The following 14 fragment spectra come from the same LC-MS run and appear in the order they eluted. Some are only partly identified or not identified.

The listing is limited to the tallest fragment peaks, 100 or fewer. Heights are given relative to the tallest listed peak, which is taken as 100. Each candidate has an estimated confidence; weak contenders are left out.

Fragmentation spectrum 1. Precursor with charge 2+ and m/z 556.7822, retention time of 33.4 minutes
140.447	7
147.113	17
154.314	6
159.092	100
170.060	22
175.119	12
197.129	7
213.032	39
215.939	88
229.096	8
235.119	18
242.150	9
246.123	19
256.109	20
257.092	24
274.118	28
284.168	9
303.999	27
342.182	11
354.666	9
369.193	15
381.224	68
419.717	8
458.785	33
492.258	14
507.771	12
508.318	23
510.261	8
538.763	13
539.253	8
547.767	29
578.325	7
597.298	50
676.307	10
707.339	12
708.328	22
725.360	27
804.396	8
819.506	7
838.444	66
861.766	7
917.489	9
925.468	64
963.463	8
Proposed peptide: WSLQSEPHK at M+1
Conf.: 99%
Alternatives: nothing close
Fragment assignments: 159.092 (immonium W); 381.224 (y3); 838.444 (y7); 925.468 (y8); 597.298 (y5); 547.767 (precursor-NH3++); 274.118 (b2); 725.360 (y6); 708.328 (y6-NH3); 256.109 (b2-H2O); 246.123 (a2); 235.119 (int. PH); 147.113 (y1); 369.193 (b3-H2O); 492.258 (y4-H2O); 707.339 (y6-H2O); 242.150 (int. LQ); 284.168 (y2); 354.666 (y6-NH3++); 510.261 (y4); 419.717 (y7++)

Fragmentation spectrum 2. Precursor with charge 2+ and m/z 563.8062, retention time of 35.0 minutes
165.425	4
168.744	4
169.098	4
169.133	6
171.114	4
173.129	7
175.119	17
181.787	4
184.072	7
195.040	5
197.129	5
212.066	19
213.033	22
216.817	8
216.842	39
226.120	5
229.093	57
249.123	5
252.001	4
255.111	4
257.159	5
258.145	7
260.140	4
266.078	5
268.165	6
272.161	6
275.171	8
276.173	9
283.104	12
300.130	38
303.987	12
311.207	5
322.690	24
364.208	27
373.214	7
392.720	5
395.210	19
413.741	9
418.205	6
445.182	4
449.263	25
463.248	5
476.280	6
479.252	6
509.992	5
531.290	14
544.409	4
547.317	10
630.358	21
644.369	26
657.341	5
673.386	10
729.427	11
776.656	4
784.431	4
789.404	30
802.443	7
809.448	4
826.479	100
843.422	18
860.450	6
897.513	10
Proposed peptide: NNAPVVLQDR at M+1
Conf.: 99%
Alternatives: nothing close
Fragment assignments: 826.479 (y7); 229.093 (b2); 300.130 (b3); 449.263 (y8++); 630.358 (y5); 212.066 (b2-NH3); 175.119 (y1); 531.290 (y4); 283.104 (b3-NH3); 729.427 (y6); 897.513 (y8); 413.741 (y7++); 418.205 (y3); 169.133 (int. PV-CO); 268.165 (int. APV); 197.129 (int. PV); 169.098 (int. AP); 809.448 (y7-NH3)

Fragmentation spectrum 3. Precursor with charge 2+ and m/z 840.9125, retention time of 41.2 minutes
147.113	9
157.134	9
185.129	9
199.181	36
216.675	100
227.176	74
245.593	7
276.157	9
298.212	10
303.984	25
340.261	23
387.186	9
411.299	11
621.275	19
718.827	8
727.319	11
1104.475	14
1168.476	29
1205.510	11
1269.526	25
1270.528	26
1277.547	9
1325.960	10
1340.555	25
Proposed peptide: LLLATGSM[Oxidation]QQTDEEK at M+1
Conf.: 99%
Alternatives: nothing close
Fragment assignments: 227.176 (b2); 199.181 (a2); 1168.476 (y10); 1270.528 (y11 iso1); 1340.555 (y12); 1269.526 (y11); 340.261 (b3); 621.275 (y5); 1104.475 (y10-CH4SO); 727.319 (y13++); 411.299 (b4); 298.212 (int. LLA); 147.113 (y1); 185.129 (int. LA); 276.157 (y2); 387.186 (y3-H2O); 157.134 (int. LA-CO); 718.827 (y13-NH3++)

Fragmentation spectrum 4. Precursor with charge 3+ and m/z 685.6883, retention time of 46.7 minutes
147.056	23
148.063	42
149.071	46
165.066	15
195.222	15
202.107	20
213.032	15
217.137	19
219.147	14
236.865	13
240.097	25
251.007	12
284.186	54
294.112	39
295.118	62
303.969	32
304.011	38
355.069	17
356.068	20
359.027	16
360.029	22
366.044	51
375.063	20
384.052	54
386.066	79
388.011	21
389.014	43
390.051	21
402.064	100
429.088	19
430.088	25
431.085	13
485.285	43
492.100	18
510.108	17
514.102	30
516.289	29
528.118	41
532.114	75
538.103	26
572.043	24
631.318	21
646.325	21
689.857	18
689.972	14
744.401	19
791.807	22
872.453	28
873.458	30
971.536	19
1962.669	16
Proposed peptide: IMPTQQQQQVQLDAQAAR at M+1
Conf.: 90%
Alternatives: nothing close
Fragment assignments: 873.458 (y8 iso1); 516.289 (y5); 872.453 (y8); 631.318 (y6); 217.137 (a2); 744.401 (y7); 971.536 (y9)

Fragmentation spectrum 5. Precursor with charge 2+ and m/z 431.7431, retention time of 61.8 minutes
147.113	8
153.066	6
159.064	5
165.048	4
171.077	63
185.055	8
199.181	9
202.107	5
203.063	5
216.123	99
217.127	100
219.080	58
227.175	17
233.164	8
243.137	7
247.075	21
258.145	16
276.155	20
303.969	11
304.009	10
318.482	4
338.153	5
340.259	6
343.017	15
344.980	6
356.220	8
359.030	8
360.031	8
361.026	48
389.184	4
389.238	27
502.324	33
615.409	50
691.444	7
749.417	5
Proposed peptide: DMILLEK at M+1
Conf.: 98%
Alternatives: nothing close
Fragment assignments: 219.080 (a2); 615.409 (y5); 502.324 (y4); 389.238 (y3); 247.075 (b2); 276.155 (y2); 258.145 (y2-H2O); 147.113 (y1); 356.220 (int. LLE); 340.259 (int. ILL)

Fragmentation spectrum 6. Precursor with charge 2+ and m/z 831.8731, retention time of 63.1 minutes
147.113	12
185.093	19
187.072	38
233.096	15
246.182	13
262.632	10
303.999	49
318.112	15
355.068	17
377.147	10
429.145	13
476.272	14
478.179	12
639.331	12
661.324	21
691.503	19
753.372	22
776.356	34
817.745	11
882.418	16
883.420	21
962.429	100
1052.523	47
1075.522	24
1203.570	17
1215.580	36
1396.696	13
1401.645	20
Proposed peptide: EMGEYGLENYTEVK at M+1
Conf.: 99%
Alternatives: nothing close
Fragment assignments: 1052.523 (y9); 1215.580 (y10); 753.372 (y6); 883.420 (y7 iso1); 1401.645 (y12); 882.418 (y7); 318.112 (b3); 233.096 (a2); 476.272 (y4); 246.182 (y2); 429.145 (b4-H2O); 147.113 (y1); 639.331 (y5)

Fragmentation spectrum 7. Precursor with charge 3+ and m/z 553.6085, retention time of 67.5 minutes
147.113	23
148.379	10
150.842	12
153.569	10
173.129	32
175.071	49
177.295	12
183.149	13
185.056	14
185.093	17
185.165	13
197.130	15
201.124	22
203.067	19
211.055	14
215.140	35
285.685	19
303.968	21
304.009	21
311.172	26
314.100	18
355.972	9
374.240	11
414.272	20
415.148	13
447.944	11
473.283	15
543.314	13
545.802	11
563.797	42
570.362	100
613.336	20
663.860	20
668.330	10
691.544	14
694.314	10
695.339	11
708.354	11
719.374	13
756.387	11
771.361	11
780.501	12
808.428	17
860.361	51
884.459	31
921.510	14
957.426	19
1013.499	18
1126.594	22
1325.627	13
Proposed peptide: DSETVLEGFHEGPLK at M+1
Conf.: 99%
Alternatives: nothing close
Fragment assignments: 175.071 (a2); 563.797 (y10++); 884.459 (y8); 147.113 (y1); 1126.594 (y10); 613.336 (y11++); 414.272 (y4); 663.860 (y12++); 203.067 (b2); 1013.499 (y9); 314.100 (b3-H2O); 185.056 (b2-H2O); 719.374 (y13-H2O++); 543.314 (y5); 415.148 (b4-H2O)

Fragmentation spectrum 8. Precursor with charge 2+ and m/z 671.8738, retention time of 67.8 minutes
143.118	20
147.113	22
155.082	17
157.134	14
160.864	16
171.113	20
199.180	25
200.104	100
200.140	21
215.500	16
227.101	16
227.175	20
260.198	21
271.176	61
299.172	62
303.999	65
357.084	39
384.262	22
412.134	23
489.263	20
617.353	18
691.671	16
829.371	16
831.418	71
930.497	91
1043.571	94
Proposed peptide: GAAVIVNDLGGDIK at M+1
Conf.: 99%
Alternatives: nothing close
Fragment assignments: 200.104 (b3); 1043.571 (y10); 930.497 (y9); 831.418 (y8); 299.172 (b4); 271.176 (a4); 147.113 (y1); 260.198 (y2); 143.118 (int. AV-CO); 489.263 (y5); 171.113 (int. AV)

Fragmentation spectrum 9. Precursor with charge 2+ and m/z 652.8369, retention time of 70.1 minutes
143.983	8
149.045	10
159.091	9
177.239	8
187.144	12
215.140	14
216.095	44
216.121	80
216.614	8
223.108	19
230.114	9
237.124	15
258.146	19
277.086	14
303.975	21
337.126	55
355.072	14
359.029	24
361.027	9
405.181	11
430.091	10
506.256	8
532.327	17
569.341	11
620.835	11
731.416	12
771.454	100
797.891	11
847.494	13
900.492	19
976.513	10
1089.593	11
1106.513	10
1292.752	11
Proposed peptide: SGLM[Oxidation]EPAAPLFR
Conf.: 85%
Alternatives: something else - 15%
Fragment assignments: 771.454 (y7); 900.492 (y8); 258.146 (b3); 532.327 (y4); 405.181 (b4)

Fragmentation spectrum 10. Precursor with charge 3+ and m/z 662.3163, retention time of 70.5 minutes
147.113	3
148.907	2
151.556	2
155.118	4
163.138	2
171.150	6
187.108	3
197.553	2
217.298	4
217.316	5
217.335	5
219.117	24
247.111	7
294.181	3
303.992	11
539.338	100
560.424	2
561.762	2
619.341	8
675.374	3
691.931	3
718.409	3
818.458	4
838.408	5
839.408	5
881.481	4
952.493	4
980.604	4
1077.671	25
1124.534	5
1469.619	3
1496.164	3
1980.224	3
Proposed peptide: DVDQTEGMGVAYVSNSIAK at M+1
Conf.: 90%
Alternatives: nothing close
Fragment assignments: 619.341 (y6); 881.481 (y8); 952.493 (y9); 187.108 (a2); 718.409 (y7); 147.113 (y1)

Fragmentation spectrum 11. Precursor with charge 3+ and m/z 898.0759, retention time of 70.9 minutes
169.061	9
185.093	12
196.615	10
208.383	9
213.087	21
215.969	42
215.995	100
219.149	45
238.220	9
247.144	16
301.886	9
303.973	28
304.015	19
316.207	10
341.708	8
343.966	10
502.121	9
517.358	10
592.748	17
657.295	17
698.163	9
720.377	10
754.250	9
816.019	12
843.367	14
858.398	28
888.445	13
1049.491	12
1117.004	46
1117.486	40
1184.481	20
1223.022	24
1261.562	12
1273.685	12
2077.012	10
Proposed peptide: FVPDPSLLDHGQSNPEDADMYSTR at M+1
Conf.: 60%
Alternatives: something else - 40%
Fragment assignments: 1117.004 (y20++); 219.149 (a2); 858.398 (b16-H2O++); 1223.022 (y22++); 1184.481 (y10); 592.748 (y10++); 657.295 (y5); 247.144 (b2); 843.367 (y7); 316.207 (a3)

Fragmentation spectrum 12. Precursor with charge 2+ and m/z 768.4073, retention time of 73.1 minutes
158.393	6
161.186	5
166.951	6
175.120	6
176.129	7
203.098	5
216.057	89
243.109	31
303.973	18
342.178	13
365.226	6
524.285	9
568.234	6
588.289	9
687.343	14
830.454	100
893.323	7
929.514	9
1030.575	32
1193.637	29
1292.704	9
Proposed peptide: GGQVYTVPVGGMLTR at M+1
Conf.: 90%
Alternatives: nothing close
Fragment assignments: 830.454 (y8); 1030.575 (y10); 243.109 (b3); 1193.637 (y11); 687.343 (b7-H2O); 342.178 (b4); 1292.704 (y12); 175.120 (y1)

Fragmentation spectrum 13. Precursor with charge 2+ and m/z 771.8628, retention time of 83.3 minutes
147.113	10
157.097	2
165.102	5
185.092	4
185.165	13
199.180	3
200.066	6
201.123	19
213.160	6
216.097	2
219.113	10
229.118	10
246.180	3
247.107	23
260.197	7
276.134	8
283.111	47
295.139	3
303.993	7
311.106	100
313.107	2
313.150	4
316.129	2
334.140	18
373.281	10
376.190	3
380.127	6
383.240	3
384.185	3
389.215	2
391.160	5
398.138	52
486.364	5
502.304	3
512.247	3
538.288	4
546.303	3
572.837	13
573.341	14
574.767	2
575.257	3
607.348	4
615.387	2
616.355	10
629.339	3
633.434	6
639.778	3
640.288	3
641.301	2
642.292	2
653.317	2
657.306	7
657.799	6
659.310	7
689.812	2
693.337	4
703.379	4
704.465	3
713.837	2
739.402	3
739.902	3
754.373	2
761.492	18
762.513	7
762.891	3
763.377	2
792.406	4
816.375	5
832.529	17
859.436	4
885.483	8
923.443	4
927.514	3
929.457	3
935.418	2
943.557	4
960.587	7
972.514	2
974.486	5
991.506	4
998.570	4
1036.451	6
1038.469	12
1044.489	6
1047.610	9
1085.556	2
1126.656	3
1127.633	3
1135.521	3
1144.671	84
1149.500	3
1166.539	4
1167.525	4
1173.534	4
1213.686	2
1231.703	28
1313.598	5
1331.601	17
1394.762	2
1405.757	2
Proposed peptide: DIFQDMVM[Oxidation]YHVK at M+1
Conf.: 90%
Alternatives: nothing close
Fragment assignments: 201.123 (a2); 1331.601 (b11-CH4SO); 1038.469 (y8); 147.113 (y1); 229.118 (b2); 657.306 (y10++); 1313.598 (y10); 693.337 (y5); 792.406 (y6); 923.443 (y7); 1166.539 (y9); 575.257 (y9-NH3++); 546.303 (y4); 376.190 (b3); 383.240 (y3); 246.180 (y2); 1149.500 (y9-NH3); 629.339 (y5-CH4SO); 574.767 (y9-H2O++); 713.837 (y11++)

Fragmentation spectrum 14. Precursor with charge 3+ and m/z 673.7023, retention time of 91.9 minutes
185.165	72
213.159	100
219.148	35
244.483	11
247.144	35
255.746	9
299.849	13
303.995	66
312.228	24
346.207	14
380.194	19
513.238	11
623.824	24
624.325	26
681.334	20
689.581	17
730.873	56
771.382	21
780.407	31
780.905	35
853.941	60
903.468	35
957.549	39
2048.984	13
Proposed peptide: VLVFVVDSSDPERFPLAK at M+1
Conf.: 90%
Alternatives: nothing close
Fragment assignments: 213.159 (b2); 185.165 (a2); 853.941 (y15++); 730.873 (y13++); 957.549 (y8); 247.144 (int. VF); 219.148 (int. VF-CO); 903.468 (y16++); 780.905 (y14++ iso1); 780.407 (y14++); 624.325 (y11++ iso1); 623.824 (y11++); 312.228 (b3); 681.334 (y12++)

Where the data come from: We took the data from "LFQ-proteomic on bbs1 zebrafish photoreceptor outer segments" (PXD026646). Organism: Danio rerio. Study of the role of Bbs1/BBSome in zebrafish photoreceptor outer segment protein composition. Outer segments were mechanically isolated and sucrose-gradient enriched from adult (5 month) zygotic bbs1 mutants and wild-type sibling controls (4 pooled samples each) and analysed by label-free quantitative proteomics. Experimental condition: material: photoreceptor outer segments (retina); genotype: bbs1 knockout; time: adult, 5 months; extract: sucrose gradient enriched outer segments. The protein sample was treated with trypsin for digestion. Acquisition: HCD on Q Exactive HF.